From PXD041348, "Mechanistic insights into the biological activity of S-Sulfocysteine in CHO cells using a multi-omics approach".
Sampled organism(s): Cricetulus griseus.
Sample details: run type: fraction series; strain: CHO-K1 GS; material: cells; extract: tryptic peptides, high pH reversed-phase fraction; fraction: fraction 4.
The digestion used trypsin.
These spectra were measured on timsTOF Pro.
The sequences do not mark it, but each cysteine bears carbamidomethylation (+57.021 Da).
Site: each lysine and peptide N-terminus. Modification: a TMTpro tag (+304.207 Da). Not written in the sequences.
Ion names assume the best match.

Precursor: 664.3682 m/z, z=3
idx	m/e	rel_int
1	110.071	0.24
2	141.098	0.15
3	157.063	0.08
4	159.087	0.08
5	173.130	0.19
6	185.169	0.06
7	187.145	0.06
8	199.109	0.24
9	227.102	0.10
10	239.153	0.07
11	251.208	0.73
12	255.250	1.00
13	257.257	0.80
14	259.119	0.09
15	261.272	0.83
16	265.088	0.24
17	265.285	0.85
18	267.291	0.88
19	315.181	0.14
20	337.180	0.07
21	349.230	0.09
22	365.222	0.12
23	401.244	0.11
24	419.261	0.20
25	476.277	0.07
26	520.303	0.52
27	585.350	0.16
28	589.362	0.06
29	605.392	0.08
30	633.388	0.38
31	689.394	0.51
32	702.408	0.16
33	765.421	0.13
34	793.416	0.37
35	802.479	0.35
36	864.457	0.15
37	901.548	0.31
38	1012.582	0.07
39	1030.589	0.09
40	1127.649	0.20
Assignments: 419.261 b(1); 520.303 b(2); 605.392 a(3); 633.388 b(3); 689.394 y(6); 765.421 a(4); 793.416 b(4); 802.479 y(7); 864.457 b(5); 901.548 y(8); 1012.582 y(9)-H2O; 1030.589 y(9); 1127.649 y(10)
First choice: NTLCAPEVISLINSR [almost certain, 99%]
Calculated monoisotopic mass: 1990.0842 Da
Precursor error: -0.7 ppm
Intensity explained: 30%
Precursor neutral mass: 1990.083 Da
Order not shown by the fragments: S10-R15